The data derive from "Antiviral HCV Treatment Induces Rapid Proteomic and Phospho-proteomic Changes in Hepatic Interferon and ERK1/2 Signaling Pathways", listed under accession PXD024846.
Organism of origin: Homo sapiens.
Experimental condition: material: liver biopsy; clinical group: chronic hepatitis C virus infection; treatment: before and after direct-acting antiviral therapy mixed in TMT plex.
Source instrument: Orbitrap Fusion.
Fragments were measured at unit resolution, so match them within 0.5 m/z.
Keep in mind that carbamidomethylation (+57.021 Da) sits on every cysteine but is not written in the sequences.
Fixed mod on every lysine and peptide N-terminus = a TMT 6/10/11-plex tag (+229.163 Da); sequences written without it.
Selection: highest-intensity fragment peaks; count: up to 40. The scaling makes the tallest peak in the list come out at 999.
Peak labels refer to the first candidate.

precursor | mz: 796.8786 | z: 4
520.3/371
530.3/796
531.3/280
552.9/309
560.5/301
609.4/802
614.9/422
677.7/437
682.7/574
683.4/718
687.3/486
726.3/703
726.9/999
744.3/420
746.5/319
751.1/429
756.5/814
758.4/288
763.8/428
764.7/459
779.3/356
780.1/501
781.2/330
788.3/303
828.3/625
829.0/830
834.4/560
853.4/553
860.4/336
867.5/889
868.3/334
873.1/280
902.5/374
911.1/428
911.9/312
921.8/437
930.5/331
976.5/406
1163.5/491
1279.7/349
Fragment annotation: none
Likeliest peptide: no reliable match